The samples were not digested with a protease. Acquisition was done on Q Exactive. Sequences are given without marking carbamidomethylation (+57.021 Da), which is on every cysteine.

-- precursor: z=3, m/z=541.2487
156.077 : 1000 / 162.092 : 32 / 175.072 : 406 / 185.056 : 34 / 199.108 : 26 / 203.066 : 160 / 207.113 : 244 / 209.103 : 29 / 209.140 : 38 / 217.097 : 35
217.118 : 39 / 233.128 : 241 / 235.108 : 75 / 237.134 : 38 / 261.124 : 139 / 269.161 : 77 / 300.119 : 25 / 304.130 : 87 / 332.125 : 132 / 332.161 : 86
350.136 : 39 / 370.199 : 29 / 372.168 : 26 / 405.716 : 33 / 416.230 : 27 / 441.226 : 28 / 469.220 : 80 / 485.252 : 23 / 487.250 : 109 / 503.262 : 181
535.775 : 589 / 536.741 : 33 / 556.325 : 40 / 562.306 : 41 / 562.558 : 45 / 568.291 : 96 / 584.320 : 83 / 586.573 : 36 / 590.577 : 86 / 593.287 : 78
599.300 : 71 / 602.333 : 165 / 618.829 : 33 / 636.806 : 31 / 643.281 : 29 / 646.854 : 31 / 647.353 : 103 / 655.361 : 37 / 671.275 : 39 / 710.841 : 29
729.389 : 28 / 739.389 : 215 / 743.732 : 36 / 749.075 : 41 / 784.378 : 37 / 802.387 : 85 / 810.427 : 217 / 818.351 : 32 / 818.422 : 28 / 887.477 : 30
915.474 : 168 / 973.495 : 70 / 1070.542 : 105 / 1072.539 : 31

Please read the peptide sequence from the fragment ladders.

For precursor m/z 541.2487 and charge 3+: neutral mass 1620.724 Da.

y ions read from the C-terminal end; the starting point is water plus a proton (19.018):
y1 156.077: +137.059 = H
y2 269.161: +113.084 = L/I
y3 416.230: +147.069 = F
y4 503.262: +87.032 = S
y5 602.333: +99.071 = V
y6 739.389: +137.056 = H
y7 810.427: +71.038 = A
y8 973.495: +163.068 = Y
y9 1070.542: +97.047 = P
Final y -> MH+: 551.19 = an unread stretch

b fragments, read from the N-terminus, starting with one proton (1.007):
b2 203.066: +202.059 = possibly A + M, or D + S (order not shown)
b3 350.136: +147.070 = F

Given the precursor mass, the b ion at 350.136 and the y ion at 1070.542 break bonds that are 202.06 apart: possibly A + M, or D + S (order not shown)

These steps get as far as (202.059 Da)F(202.06 Da)PYAHVSFLH, leaving the gaps open. Any L could be I.

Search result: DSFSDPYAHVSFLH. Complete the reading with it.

Gap 202.059 -> DS (202.059)
Gap 202.06 -> SD (202.059)
Peptide mass: 1620.721 Da (calculated).

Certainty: 0.99
Peak labels: [(156.077, "y1"), (175.072, "a2"), (185.056, "b2-H2O"), (203.066, "b2"), (207.113, "SF-CO internal"), (209.103, "AH internal"), (209.140, "HV-CO internal"), (217.097, "SF-H2O internal"), (233.128, "PY-CO internal"), (235.108, "SF internal"), (237.134, "HV internal"), (261.124, "PY internal"), (269.161, "y2"), (300.119, "SDP internal"), (332.125, "b3-H2O"), (332.161, "PYA internal"), (350.136, "b3"), (370.199, "y6++"), (372.168, "YAH internal"), (405.716, "y7++"), (416.230, "y3"), (469.220, "PYAH internal"), (485.252, "y4-H2O"), (487.250, "y8++"), (503.262, "y4"), (535.775, "y9++"), (568.291, "PYAHV internal"), (584.320, "y5-H2O"), (593.287, "y10++"), (602.333, "y5"), (636.806, "y11++"), (739.389, "y6"), (810.427, "y7"), (973.495, "y8"), (1070.542, "y9")]